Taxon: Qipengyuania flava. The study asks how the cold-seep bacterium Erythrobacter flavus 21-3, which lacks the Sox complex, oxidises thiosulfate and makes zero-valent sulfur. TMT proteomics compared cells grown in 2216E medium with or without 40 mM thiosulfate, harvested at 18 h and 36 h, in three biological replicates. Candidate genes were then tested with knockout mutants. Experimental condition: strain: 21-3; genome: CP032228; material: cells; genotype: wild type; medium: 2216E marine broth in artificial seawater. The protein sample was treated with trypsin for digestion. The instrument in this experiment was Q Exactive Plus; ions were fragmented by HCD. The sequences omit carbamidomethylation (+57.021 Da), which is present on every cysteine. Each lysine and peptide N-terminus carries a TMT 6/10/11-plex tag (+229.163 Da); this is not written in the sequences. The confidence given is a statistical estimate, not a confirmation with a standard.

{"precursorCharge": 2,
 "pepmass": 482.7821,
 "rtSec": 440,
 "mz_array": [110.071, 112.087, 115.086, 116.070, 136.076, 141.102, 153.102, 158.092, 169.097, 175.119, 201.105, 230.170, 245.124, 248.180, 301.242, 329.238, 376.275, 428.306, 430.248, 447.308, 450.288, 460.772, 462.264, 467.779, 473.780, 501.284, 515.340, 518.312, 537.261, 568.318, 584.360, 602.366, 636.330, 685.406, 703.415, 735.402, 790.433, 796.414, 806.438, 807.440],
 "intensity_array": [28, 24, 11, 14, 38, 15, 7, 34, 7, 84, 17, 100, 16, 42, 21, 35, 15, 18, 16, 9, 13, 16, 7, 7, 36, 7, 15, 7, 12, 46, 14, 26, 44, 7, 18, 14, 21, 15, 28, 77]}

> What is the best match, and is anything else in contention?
{"VVSSTSR": "99%"}

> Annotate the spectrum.
R-NH3 immonium = 112.09 | y1-NH3 = 158.09 | y1 = 175.12 | cleaved tag = 230.17 | y2-NH3 = 245.12 | a1 = 301.24 | b1 = 329.24 | b2 = 428.31 | prec-H2O++ = 473.78 | b3 = 515.34 | y5 = 537.26 | b4-H2O = 584.36 | b4 = 602.37 | y6 = 636.33 | b5-H2O = 685.41 | b5 = 703.42

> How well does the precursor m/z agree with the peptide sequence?
Theoretical m/z = 482.7849, thus error = -5.8 ppm.

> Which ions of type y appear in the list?
y1, y5 and y6.